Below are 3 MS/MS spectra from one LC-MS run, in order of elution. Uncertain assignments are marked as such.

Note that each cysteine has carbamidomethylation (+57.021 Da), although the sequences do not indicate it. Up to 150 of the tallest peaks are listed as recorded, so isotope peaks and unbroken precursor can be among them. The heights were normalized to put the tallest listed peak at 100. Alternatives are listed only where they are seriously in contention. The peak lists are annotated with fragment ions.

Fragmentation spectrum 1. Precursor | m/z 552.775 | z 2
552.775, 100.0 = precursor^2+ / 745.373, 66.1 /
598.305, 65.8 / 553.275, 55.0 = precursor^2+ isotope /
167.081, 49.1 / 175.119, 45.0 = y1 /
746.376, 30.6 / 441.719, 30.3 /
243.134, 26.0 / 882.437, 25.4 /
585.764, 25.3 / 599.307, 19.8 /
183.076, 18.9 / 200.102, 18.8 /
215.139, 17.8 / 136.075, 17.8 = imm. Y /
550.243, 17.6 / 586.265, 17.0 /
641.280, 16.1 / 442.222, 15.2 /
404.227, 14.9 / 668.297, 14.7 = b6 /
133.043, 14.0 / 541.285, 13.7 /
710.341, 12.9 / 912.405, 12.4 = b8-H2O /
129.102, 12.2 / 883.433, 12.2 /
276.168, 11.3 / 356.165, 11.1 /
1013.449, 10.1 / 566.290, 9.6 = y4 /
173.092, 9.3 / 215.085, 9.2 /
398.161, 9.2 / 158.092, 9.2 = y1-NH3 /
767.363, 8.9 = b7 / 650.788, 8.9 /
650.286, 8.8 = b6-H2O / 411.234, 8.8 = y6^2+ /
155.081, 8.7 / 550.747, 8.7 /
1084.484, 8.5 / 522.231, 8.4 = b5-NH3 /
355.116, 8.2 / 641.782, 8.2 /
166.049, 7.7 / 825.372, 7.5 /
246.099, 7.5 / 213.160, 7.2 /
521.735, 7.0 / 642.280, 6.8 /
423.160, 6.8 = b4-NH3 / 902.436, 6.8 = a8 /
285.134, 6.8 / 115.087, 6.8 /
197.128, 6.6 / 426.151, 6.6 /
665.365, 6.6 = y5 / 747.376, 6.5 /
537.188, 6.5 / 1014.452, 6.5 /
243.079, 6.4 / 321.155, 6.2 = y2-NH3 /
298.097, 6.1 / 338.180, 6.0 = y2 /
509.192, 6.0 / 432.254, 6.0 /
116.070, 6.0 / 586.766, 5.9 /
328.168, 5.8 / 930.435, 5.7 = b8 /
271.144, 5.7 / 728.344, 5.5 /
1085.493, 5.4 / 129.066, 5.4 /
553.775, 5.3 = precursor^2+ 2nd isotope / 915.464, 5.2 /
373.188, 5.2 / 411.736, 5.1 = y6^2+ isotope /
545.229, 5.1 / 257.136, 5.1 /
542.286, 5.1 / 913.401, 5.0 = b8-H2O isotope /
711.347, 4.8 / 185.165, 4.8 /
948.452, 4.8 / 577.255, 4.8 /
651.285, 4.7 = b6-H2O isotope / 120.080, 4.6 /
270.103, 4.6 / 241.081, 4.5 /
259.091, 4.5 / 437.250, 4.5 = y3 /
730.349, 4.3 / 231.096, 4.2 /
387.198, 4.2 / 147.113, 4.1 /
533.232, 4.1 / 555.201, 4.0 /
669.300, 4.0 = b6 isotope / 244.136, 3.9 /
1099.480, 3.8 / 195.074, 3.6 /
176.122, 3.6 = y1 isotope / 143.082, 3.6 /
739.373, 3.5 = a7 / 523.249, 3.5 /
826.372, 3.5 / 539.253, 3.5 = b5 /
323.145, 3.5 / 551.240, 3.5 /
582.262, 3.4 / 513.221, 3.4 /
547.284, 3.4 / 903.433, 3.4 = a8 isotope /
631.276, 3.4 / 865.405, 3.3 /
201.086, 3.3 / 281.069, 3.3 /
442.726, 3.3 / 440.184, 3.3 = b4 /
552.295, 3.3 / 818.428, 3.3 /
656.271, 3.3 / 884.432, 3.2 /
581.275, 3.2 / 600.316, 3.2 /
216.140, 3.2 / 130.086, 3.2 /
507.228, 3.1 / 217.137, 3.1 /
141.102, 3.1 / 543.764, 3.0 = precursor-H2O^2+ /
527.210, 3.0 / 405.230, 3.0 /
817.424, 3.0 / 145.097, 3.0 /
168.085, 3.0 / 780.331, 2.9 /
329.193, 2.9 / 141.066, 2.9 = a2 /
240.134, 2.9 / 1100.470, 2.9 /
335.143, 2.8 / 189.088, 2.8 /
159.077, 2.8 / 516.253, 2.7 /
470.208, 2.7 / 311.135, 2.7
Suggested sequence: [Gln->pyro-Glu]-QGDRVEVYR (confidence 90%)
Calculated monoisotopic mass: 1103.5360 Da; Intensity explained: 27%; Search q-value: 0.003

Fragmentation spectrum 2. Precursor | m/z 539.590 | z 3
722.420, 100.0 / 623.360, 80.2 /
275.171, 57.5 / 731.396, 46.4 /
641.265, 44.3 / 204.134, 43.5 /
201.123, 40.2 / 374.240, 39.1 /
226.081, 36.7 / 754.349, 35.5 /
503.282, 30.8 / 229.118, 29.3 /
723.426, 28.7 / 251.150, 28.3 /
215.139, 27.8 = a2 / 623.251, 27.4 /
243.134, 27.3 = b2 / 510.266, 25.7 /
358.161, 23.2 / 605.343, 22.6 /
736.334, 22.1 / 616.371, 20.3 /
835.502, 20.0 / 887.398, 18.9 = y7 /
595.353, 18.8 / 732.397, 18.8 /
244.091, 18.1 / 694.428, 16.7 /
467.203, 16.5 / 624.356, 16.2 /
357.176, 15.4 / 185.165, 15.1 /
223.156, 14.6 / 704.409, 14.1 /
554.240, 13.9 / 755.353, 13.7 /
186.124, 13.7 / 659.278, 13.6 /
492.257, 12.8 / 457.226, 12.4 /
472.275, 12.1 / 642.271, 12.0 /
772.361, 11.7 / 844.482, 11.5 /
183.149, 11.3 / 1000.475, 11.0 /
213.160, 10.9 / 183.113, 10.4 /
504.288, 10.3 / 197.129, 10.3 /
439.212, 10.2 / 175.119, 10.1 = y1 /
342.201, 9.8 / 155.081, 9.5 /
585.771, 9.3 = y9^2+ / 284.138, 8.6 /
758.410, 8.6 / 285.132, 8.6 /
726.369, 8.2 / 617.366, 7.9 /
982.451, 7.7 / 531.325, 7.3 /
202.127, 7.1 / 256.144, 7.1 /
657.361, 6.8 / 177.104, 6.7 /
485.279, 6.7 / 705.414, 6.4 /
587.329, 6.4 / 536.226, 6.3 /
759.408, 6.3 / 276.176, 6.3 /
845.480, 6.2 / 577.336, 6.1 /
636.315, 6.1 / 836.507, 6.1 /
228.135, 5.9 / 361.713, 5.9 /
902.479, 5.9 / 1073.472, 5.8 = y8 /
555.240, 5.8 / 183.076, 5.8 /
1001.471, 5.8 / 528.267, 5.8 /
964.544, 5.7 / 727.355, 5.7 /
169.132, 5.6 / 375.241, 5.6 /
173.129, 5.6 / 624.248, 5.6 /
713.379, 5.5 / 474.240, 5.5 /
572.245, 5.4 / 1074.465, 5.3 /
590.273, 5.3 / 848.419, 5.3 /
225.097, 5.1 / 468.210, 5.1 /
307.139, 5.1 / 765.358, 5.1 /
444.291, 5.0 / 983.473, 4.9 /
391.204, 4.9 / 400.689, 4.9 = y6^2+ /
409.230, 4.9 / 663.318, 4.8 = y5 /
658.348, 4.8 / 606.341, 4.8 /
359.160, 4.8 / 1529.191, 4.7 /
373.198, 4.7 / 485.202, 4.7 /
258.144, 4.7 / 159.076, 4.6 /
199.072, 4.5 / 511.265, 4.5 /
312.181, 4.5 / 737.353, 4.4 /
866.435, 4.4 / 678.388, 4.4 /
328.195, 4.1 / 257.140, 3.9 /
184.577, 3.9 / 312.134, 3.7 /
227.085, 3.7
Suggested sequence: EIGFPWSHEMVER (confidence 80%)
Likely also present: EAFHSSILDLEVAGK/3 at m/z 539.28, with y2 204.134, y3 275.171, y4 374.240, y5 503.282, b5 572.245, b6 659.278, y7 731.396, b7 772.361, y8 844.482, b9 1000.475

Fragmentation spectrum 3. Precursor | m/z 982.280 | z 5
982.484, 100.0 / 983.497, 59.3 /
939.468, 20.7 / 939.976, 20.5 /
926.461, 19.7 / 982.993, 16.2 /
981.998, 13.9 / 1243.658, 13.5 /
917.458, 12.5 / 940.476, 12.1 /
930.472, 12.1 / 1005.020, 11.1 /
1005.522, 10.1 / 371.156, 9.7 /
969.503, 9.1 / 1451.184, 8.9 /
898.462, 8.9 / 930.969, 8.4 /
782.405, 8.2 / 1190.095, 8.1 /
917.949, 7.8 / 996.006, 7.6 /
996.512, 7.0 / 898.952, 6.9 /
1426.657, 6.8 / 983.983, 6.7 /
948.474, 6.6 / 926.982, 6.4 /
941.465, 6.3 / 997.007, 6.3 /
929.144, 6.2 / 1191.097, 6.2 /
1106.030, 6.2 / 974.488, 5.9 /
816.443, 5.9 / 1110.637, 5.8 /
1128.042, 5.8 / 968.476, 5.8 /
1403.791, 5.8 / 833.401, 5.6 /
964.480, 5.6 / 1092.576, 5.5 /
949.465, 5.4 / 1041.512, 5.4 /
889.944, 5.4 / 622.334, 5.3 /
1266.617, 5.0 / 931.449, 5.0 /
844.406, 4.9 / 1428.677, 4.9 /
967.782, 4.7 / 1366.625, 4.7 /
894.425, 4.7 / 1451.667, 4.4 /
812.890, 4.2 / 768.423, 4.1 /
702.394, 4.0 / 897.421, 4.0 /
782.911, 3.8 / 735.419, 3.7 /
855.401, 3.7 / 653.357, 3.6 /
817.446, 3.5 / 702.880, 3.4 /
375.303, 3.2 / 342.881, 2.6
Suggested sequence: no confident match

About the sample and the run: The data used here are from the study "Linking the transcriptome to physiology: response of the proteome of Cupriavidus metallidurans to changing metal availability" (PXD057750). The sample was taken from Cupriavidus metallidurans CH34. Cupriavidus metallidurans CH34 and its plasmid-free derivative AE104 were challenged with a toxic metal mix or starved of metals with EDTA and compared with untreated controls. Label-free bottom-up proteomics measured the proteome changes after 3 hours (1.5 cell duplications), in soluble and membrane fractions. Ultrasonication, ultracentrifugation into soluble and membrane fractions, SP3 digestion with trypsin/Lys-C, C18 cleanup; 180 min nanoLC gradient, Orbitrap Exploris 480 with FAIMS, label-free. The sample: medium: Tris-buffered mineral salt medium with sodium gluconate. Protease: trypsin. Spectra from Orbitrap Exploris 480, fragmentation method HCD.